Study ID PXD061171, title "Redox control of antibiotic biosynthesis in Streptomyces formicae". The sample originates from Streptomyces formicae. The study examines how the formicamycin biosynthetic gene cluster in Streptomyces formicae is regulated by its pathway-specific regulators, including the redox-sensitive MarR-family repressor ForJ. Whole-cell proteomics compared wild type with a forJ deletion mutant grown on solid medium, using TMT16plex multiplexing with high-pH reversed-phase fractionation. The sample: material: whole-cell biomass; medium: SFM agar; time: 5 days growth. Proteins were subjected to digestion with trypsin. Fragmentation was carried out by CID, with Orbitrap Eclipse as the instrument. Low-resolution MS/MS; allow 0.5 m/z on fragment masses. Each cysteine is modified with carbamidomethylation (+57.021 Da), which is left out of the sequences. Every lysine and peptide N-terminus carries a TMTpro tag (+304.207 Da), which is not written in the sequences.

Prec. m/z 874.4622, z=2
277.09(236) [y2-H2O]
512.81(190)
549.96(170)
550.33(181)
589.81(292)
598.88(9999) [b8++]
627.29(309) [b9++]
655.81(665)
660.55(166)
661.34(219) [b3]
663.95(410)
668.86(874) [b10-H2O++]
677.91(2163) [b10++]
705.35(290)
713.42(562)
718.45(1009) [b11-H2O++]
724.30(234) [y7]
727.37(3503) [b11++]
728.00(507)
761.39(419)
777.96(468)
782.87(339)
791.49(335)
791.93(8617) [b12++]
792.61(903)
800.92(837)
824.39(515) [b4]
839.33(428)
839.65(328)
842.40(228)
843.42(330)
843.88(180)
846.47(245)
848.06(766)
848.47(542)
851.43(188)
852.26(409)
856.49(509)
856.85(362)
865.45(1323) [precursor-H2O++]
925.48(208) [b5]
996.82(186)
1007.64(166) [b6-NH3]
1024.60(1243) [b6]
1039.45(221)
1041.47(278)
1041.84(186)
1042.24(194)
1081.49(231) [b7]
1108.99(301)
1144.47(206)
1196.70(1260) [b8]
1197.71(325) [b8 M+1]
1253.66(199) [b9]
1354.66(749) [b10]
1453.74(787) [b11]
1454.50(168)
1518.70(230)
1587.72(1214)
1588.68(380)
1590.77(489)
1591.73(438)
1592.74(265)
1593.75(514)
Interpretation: RLSYTVGDGTVEF
Reliability: 99%
Modifications: only the fixed ones | Formula: C72[13C]7H123N17[15N]2O25 | Precursor error: -0.8 ppm | Source protein: cAMP-binding proteins-catabolite gene activator and regulatory subunit of cAMP-dependent protein kinase (KY5_0683, A0A291Q1T7) | Location: 64-76 | Organism: Streptomyces formicae | Observed mass: 1746.910 Da | Order not shown by the fragments: R1-S3